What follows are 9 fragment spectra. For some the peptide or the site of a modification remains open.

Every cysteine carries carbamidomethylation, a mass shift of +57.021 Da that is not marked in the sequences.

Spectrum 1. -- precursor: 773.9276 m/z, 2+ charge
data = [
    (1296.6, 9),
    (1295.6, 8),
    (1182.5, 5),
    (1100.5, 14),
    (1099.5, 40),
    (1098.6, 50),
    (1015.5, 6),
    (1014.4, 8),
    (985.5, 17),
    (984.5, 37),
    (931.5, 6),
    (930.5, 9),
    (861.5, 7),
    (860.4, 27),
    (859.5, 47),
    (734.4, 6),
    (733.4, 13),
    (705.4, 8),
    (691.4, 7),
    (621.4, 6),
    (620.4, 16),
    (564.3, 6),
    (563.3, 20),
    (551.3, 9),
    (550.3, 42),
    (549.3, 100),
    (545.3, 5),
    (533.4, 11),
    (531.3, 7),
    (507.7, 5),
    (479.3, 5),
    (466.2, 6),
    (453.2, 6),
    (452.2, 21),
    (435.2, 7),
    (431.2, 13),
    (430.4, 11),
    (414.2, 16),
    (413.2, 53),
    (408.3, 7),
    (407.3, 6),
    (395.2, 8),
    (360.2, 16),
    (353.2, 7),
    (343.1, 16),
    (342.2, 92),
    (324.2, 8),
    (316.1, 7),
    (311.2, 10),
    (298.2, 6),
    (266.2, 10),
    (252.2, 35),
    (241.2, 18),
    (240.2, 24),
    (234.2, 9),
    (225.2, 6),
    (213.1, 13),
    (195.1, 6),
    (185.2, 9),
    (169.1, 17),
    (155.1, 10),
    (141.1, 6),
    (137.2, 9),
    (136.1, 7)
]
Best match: none found

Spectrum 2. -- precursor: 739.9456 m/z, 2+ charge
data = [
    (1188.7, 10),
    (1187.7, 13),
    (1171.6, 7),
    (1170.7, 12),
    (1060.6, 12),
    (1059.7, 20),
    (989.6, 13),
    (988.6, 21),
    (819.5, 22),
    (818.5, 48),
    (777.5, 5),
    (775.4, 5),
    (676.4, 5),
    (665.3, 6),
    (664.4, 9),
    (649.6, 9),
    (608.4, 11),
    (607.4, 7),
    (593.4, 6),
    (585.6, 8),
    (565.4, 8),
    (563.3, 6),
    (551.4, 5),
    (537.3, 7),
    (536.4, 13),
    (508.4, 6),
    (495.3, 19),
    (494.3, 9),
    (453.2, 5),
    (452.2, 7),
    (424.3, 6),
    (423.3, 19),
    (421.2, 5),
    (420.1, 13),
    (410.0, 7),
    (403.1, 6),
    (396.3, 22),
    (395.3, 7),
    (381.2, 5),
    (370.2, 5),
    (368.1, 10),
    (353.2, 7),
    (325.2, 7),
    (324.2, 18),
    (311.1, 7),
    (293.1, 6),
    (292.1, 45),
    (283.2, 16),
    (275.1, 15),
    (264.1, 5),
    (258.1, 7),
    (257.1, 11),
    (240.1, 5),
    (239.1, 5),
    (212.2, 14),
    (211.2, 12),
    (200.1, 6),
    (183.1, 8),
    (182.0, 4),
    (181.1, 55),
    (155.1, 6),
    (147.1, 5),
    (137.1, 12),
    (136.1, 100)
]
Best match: YQQAGLPLIVLAGK(+8.01)
Confidence in the match: confident, 99%
Order taken from the database: Y1-Q2, G5-L6, P7-L8
Matched peaks: 155.1 (y1), 212.2 (y2), 264.1 (a2), 275.1 (b2-NH3), 283.2 (y3), 292.1 (b2), 396.3 (y4), 403.1 (b3-NH3), 410.0 (y8++), 420.1 (b3), 421.2 (b3 M+1), 495.3 (y5), 608.4 (y6), 818.5 (y8), 819.5 (y8 M+1), 988.6 (y10), 989.6 (y10 M+1), 1059.7 (y11), 1060.6 (y11 M+1), 1170.7 (y12-NH3), 1171.6 (y12-NH3 M+1), 1187.7 (y12), 1188.7 (y12 M+1)

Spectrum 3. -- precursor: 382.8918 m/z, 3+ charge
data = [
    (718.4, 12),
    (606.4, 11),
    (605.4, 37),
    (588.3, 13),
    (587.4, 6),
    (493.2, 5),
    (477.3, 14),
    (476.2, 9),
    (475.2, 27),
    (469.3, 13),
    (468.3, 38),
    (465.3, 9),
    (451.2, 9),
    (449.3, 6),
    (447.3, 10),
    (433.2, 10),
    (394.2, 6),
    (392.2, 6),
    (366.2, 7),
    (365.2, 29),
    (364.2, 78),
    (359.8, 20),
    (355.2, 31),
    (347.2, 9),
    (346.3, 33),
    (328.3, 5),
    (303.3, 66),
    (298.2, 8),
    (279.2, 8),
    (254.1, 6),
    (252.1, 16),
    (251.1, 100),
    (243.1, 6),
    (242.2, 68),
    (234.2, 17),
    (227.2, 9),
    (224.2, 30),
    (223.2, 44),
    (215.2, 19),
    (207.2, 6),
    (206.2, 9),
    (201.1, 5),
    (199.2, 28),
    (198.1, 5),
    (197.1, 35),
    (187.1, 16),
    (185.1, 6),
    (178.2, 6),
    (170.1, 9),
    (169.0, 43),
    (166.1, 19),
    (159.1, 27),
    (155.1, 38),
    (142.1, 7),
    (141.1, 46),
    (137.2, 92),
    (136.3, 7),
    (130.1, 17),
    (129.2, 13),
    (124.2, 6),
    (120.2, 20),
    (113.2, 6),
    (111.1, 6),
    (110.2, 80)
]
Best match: EGEIIHLISK(+8.01)
Confidence in the match: confident, 99%
Order taken from the database: E1-G2, E3-I4
Matched peaks: 110.2 (immonium H), 137.2 (y1-H2O), 155.1 (y1), 169.0 (b2-H2O), 178.2 (y3++), 187.1 (b2), 242.2 (y2), 298.2 (b3-H2O), 303.3 (y5++), 355.2 (y3), 359.8 (y6++), 468.3 (y4), 469.3 (y4 M+1), 587.4 (y5-H2O), 588.3 (y5-NH3), 605.4 (y5), 606.4 (y5 M+1), 718.4 (y6)

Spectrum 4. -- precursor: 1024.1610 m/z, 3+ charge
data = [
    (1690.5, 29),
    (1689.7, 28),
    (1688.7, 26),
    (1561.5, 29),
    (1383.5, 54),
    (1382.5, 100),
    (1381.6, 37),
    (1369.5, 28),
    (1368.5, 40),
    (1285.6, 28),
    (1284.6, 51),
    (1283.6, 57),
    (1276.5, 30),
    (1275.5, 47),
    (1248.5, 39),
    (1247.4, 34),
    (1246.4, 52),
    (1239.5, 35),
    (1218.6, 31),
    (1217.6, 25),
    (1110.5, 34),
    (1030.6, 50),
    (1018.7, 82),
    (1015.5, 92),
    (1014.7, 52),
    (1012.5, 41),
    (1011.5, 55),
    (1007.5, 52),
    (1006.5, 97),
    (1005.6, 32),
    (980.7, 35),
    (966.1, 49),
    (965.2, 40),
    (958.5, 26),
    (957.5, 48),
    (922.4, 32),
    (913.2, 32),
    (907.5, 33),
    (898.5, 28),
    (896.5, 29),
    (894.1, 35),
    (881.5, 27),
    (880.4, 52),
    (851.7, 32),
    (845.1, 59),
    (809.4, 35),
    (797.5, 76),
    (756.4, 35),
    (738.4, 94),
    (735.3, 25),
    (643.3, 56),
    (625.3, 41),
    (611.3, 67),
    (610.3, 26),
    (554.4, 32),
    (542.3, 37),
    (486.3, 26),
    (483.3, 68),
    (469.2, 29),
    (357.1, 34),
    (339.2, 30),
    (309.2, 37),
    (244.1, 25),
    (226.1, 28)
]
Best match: none found

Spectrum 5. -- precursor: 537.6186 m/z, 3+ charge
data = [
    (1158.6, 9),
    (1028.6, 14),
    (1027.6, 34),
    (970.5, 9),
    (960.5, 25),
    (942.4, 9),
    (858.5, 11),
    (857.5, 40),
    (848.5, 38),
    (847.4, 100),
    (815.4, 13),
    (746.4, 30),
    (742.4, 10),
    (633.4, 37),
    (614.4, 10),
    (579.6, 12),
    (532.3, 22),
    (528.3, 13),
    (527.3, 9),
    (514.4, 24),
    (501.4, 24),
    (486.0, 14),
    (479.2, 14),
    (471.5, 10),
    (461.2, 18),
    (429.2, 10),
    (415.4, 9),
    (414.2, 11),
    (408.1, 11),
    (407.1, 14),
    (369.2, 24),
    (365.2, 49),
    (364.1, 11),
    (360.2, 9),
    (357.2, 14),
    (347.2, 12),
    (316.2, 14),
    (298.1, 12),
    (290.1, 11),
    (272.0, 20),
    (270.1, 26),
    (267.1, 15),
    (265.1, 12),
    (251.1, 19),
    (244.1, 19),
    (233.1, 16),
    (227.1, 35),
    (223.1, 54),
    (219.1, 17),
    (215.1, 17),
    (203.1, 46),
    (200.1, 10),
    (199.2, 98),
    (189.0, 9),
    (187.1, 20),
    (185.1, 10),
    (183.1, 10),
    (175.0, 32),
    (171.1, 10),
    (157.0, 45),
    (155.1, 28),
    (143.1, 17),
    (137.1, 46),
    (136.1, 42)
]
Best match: SDSYMGLDQIK(+8.01)PLK(+8.01)
Confidence in the match: confident, 99%
Order taken from the database: S1-D2, P12-L13
Matched peaks: 136.1 (immonium Y), 137.1 (y1-H2O), 155.1 (y1), 175.0 (a2), 183.1 (y3++), 185.1 (b2-H2O), 203.1 (b2), 227.1 (b4++), 251.1 (y2-NH3 or y4++), 272.0 (b3-H2O), 290.1 (b3), 347.2 (y3-H2O), 365.2 (y3), 429.2 (y7++), 486.0 (y8++), 501.4 (y4), 514.4 (y9++), 614.4 (y5), 742.4 (y6), 857.5 (y7), 858.5 (y7 M+1), 970.5 (y8), 1027.6 (y9), 1028.6 (y9 M+1), 1158.6 (y10)

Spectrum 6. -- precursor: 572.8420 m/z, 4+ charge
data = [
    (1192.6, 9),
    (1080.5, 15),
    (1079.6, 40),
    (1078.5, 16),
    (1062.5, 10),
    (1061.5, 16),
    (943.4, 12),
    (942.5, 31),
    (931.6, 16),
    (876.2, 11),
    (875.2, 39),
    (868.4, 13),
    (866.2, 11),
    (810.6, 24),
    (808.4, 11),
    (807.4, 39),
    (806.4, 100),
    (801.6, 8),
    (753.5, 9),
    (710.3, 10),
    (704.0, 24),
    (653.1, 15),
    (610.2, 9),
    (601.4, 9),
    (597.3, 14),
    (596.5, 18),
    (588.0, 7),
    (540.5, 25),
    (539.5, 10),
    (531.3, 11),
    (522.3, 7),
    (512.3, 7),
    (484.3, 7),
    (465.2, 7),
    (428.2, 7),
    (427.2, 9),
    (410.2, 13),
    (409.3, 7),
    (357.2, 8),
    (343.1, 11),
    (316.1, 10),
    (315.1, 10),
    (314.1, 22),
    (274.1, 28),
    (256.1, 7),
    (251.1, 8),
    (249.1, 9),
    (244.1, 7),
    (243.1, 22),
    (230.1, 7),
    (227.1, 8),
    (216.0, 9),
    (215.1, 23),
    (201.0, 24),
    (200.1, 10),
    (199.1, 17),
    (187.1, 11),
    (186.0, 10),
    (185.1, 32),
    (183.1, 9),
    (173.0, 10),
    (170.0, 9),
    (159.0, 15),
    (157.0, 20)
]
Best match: IAELLENVTLIHK(+8.01)PVSLQPR(+10.01)
Confidence in the match: confident, 99%
Order taken from the database: I1-E3, T9-L10, P14-V15, S16-L17, Q18-R20
Matched peaks: 157.0 (a2), 185.1 (y1 or b2), 314.1 (b3), 409.3 (b4-H2O), 410.2 (y3), 427.2 (b4), 512.3 (a5), 522.3 (b5-H2O), 588.0 (y10-H2O++), 597.3 (y10++), 610.2 (y5), 704.0 (y12++), 753.5 (y13++), 801.6 (y14-H2O++), 806.4 (y7), 807.4 (y7 M+1), 810.6 (y14++), 875.2 (y15++), 942.5 (y8), 943.4 (y8 M+1), 1078.5 (b10-H2O), 1079.6 (y9), 1080.5 (y9 M+1), 1192.6 (y10 or b11-NH3)

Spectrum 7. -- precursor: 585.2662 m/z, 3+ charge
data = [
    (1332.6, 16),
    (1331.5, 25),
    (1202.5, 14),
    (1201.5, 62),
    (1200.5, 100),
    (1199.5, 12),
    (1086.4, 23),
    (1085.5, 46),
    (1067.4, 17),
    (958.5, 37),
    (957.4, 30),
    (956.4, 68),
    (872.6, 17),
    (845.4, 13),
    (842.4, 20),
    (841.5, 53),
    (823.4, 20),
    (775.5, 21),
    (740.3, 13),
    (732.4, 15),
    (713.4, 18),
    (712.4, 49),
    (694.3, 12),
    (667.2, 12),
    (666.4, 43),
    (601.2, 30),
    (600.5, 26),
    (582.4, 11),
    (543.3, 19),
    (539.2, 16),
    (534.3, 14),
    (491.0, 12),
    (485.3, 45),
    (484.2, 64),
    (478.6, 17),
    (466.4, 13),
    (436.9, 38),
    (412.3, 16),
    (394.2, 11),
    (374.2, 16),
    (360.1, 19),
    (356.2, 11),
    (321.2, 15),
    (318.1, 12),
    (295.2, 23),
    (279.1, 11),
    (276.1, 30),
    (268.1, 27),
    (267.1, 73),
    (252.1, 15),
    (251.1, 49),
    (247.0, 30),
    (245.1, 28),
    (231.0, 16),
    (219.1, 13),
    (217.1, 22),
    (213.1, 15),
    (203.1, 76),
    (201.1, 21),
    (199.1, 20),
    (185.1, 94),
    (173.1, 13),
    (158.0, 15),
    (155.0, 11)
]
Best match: GAFFMDEDEEVYK(+8.01)R(+10.01)
Confidence in the match: confident, 99%
Order taken from the database: G1-F3, E10-V11
Matched peaks: 185.1 (y1), 276.1 (b3), 321.2 (y2), 478.6 (y7++), 484.2 (y3), 534.3 (y8-H2O++), 543.3 (y8++), 601.2 (y9++), 666.4 (y10++), 694.3 (y5-H2O), 712.4 (y5), 713.4 (y5 M+1), 823.4 (y6-H2O), 841.5 (y6), 842.4 (y6 M+1), 956.4 (y7), 957.4 (y7 M+1), 1067.4 (y8-H2O), 1085.5 (y8), 1086.4 (y8 M+1), 1200.5 (y9), 1201.5 (y9 M+1), 1331.5 (y10), 1332.6 (y10 M+1)

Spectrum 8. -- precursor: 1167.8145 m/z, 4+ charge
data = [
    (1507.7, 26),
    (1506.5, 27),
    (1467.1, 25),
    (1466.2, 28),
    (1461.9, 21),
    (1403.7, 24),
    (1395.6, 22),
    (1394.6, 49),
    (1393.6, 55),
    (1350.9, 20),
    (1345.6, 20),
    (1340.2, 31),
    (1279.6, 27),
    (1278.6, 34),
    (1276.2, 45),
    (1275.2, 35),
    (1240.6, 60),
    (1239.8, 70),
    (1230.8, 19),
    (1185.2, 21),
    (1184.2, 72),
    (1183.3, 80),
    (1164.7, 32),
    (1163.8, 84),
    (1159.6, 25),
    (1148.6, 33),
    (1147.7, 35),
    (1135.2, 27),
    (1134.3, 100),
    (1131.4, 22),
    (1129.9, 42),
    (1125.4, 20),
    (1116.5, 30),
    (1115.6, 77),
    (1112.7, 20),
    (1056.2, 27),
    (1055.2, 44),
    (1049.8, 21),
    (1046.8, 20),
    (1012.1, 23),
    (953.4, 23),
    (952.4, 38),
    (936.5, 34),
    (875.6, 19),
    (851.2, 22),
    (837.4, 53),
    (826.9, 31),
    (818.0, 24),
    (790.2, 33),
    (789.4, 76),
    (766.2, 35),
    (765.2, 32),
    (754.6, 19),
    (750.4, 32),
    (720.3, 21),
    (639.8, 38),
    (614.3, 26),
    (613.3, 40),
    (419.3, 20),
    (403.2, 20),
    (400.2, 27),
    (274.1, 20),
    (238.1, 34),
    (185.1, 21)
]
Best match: K(+8.01)HEAFESDLAAHQDR(+10.01)VEQIAAIAQELNELDYYDSHNVNTR(+10.01)
Confidence in the match: confident, 99%
Order taken from the database: K1-H2, A4-A20, Q24-E25, Y32-H35, N36-V37
Matched peaks: 185.1 (y1), 274.1 (b2), 400.2 (y3), 403.2 (b3), 419.3 (b7++ or y7++), 613.3 (y5), 639.8 (y10++), 750.4 (y6 or b6), 789.4 (b21+++), 826.9 (b22+++), 837.4 (y7 or b7), 875.6 (y14++), 936.5 (b25+++), 952.4 (y8 or b8), 1012.1 (b27+++), 1115.6 (y9), 1116.5 (y9 M+1), 1147.7 (b20++), 1183.3 (b21++), 1230.8 (b22-H2O++), 1275.2 (b23++), 1278.6 (y10), 1279.6 (y10 M+1), 1393.6 (y11), 1394.6 (y11 M+1), 1403.7 (b25++), 1461.9 (b38+++), 1506.5 (y12), 1507.7 (y12 M+1)

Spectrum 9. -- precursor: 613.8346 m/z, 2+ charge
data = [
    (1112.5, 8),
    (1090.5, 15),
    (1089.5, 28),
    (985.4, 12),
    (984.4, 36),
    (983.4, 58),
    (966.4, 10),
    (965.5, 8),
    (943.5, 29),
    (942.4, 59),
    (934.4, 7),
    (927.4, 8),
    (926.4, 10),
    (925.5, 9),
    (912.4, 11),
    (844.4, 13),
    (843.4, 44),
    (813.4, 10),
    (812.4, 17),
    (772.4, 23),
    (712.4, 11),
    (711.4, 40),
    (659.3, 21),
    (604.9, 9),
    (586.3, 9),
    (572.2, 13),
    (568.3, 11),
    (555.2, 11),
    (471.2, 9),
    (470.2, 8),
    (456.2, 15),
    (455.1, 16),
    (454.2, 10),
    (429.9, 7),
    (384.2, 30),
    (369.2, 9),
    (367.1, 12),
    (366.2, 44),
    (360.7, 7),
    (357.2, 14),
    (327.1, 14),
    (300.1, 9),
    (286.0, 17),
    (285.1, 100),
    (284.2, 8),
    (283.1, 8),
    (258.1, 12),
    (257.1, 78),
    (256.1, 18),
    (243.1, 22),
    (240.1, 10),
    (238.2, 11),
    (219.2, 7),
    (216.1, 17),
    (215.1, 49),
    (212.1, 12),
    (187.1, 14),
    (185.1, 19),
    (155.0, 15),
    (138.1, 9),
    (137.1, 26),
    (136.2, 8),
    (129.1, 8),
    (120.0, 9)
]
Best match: HFVALSTNTTK(+8.01)
Confidence in the match: confident, 99%
Order taken from the database: none
Matched peaks: 120.0 (immonium F), 137.1 (y1-H2O), 155.0 (y1), 256.1 (y2), 257.1 (a2), 285.1 (b2), 357.2 (y3), 366.2 (b3-H2O), 367.1 (b3-H2O M+1), 384.2 (b3), 455.1 (b4), 471.2 (y4), 555.2 (y5-NH3), 568.3 (b5), 572.2 (y5), 604.9 (p-H2O++), 659.3 (y6), 772.4 (y7), 843.4 (y8), 844.4 (y8 M+1), 942.4 (y9), 943.5 (y9 M+1), 1089.5 (y10), 1090.5 (y10 M+1)

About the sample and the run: Organism: Homo sapiens. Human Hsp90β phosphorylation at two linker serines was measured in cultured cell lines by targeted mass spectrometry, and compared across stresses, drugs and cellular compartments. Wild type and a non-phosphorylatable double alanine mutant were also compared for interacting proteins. Instrument | Orbitrap Fusion. Fragment m/z values are accurate only to about 0.5.